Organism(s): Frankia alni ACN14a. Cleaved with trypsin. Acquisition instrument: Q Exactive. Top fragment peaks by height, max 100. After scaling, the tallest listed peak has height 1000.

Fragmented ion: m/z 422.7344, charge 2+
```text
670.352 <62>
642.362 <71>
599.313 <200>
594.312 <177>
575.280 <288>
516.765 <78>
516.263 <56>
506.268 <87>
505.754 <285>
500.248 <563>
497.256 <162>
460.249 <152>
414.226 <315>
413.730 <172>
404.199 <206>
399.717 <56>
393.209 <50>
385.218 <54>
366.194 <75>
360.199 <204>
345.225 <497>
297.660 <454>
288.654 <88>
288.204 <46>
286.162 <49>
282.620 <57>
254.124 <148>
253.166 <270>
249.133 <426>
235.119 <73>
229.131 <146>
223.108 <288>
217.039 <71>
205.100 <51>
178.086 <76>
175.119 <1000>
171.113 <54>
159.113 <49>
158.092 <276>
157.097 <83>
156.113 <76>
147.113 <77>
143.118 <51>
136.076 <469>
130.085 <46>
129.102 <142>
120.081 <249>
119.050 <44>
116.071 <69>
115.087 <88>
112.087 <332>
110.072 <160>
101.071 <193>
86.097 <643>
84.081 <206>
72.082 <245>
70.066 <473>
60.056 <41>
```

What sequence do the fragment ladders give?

In neutral form, the 2+ precursor at m/z 422.7344 has a mass of 843.454 Da.

The y ladder begins at 19.018 (water plus a proton) and is read from the C-terminus:
y1 175.119: +156.101 = R
y3 345.225: +170.106 = a gap consistent with A + V, or G + L/I
y4 460.249: +115.024 = D
y5 575.280: +115.031 = D
Interval from the last y ion to the full peptide (MH+): 269.18 = a gap consistent with L/I + R

Start at 1.007 (a proton) and follow the b series from the N-terminus:
b(n) 385.218: +384.211 = a stretch of undetermined residues
b(n) 500.248: +115.030 = D
b(n) 599.313: +99.065 = V
b(n) 670.352: +71.039 = A
Final b -> MH+ less water: 156.10 = R

Together the steps give [269.18 Da]DDVAR, with each open stretch written as its mass.

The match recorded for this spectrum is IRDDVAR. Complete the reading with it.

Gap 269.18 -> IR (269.185)
Whole peptide: calculated 843.456 Da, measured 843.454.

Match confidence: almost certain
Fragment ions:
72.082 immonium V
86.097 immonium L/I
112.087 immonium R-NH3
143.118 int(VA-CO)
158.092 y1-NH3
171.113 int(VA)
175.119 y1
229.131 y2-NH3
253.166 b2-NH3
345.225 y3
366.194 y6(2+)
385.218 b3
413.730 precursor-H2O(2+)
414.226 precursor-NH3(2+)
460.249 y4
500.248 b4
575.280 y5
599.313 b5
642.362 a6
670.352 b6